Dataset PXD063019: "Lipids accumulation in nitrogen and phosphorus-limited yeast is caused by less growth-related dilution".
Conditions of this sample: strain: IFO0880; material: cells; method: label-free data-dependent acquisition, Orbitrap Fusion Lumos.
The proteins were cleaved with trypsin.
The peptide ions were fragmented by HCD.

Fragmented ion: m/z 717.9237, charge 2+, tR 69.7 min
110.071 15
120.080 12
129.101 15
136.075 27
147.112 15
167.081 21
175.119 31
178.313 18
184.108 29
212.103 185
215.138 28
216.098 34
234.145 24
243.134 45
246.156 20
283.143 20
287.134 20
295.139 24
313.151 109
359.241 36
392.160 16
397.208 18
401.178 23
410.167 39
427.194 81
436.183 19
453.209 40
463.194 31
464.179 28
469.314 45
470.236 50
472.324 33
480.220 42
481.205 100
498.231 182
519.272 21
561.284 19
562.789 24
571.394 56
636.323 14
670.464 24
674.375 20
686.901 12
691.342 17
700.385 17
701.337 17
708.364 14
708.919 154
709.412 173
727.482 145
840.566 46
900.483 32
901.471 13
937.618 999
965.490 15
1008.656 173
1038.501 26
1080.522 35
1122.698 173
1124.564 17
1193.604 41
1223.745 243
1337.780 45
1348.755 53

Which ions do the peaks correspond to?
{"y1 +R": 175.119, "y2 +A": 246.156, "y3 +L": 359.241, "y4 +I": 472.324, "y5 +V": 571.394, "y6 +V": 670.464, "y7 +G": 727.482, "y8 +I": 840.566, "y9 +P": 937.618, "y9²⁺": 469.314, "y10 +A": 1008.656, "y11 +N": 1122.698, "y12 +T": 1223.745, "y13 +N": 1337.780, "b2 +PN": 212.103, "b3 +T": 313.151, "b4 +N": 427.194, "b5 +A": 498.231, "b7 +PI": 708.364, "b3-H2O": 295.139, "b4-NH3": 410.167, "b5-H2O": 480.220, "b5-NH3": 481.205, "b7-NH3": 691.342, "a2": 184.108, "a5": 470.236, "p-H2O²⁺": 708.919, "p-NH3²⁺": 709.412, "int. NT": 216.098, "int. TNA": 287.134, "int. NTNA": 401.178}

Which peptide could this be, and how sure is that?
PNTNAPIGVVILAR
How sure: near certain, 99%

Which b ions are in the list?
b2, b3, b4, b5 and b7.

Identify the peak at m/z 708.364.
The identity of the m/z 708.364 peak is b7: the first 7 residues (PNTNAPI), charge 1+.

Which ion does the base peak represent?
The peak at m/z 937.618 is assigned to y9, which represents the last 9 residues (PIGVVILAR), charge 1+.

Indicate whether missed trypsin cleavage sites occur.
Missed sites: 0.